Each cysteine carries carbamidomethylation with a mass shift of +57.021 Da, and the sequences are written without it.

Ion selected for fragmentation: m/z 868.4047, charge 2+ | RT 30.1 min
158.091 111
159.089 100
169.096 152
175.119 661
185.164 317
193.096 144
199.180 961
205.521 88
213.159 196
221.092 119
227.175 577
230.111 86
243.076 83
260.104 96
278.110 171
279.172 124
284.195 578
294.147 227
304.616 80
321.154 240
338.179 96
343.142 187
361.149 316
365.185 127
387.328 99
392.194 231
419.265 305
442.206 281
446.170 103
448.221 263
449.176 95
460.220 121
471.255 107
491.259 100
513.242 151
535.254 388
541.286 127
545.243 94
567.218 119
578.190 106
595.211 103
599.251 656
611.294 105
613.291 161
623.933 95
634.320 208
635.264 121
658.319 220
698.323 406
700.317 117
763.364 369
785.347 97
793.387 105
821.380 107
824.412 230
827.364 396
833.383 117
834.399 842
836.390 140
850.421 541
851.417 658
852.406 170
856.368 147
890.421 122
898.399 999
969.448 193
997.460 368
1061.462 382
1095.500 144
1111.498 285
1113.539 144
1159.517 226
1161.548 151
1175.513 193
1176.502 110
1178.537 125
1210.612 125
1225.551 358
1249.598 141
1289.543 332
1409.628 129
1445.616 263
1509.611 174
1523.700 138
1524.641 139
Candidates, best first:
1. LLGYNNYAEVSM(ox)AM(ox)K: 99%
Elemental formula: C75H118N18O25S2
Explained intensity: 46%
Backbone bonds with an ion: 11 of 14
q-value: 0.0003
Measured neutral mass: 1734.795 Da
Interpreted peaks:
* 199.180 = a2
* 227.175 = b2
* 284.195 = b3
* 294.147 = y2
* 365.185 = y3
* 448.221 = y4-CH4SO
* 449.176 = int GYNN
* 535.254 = y5-CH4SO
* 599.251 = y5
* 634.320 = y6-CH4SO
* 658.319 = b6-NH3
* 698.323 = y6
* 763.364 = y7-CH4SO
* 821.380 = b7-NH3
* 827.364 = y7
* 834.399 = y8-CH4SO
* 898.399 = y8
* 997.460 = y9-CH4SO
* 1061.462 = y9
* 1175.513 = y10
* 1225.551 = y11-CH4SO
* 1289.543 = y11

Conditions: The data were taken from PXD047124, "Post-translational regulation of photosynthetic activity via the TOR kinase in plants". In terms of species, the sample is from Nicotiana benthamiana. The sample: material: leaf; treatment: biotin labelling; time: 2 h; extract: streptavidin enrichment of biotinylated proteins. Enzymatic digestion was performed using trypsin. For these measurements the instrument was Q Exactive and fragmentation was done by HCD.